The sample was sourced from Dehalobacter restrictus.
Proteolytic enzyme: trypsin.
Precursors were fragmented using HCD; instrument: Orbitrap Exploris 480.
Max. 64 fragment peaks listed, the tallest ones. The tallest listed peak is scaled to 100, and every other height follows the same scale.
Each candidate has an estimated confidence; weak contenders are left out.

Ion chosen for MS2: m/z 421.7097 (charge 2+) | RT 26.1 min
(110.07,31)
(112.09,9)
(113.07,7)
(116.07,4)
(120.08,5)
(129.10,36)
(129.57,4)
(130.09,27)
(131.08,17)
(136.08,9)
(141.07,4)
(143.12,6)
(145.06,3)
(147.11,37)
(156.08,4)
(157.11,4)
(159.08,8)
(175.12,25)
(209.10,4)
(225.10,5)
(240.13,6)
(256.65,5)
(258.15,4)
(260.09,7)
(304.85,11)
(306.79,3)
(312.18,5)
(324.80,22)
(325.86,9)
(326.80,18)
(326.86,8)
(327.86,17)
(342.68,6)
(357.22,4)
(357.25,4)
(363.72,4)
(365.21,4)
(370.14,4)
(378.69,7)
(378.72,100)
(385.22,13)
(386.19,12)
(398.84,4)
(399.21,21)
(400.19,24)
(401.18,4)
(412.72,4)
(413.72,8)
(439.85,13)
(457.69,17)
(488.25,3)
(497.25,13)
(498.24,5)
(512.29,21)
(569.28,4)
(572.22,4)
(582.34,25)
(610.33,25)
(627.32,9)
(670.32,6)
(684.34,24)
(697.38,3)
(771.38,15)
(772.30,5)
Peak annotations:
* 175.12 = y1 +R
* 312.18 = y2 +H
* 399.21 = y3 +S
* 512.29 = y4 +L
* 256.65 = y4++
* 627.32 = y5 +D
* 684.34 = y6 +G
* 342.68 = y6++
* 771.38 = y7 +S
* 386.19 = y7++
* 159.08 = b2 +AS
* 157.11 = y1-H2O
* 141.07 = b2-H2O
* 131.08 = a2
* 260.09 = int. SGD
* 110.07 = immonium H
* 112.09 = immonium R-NH3
Suggested sequence: ASGDLSHR, probability 0.99
Mods: none
Calculated monoisotopic mass: 841.4042 Da
Precursor mass error: +0.7 ppm
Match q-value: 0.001
Cleavage: one end was not made by the enzyme
Residues the ladder does not order: none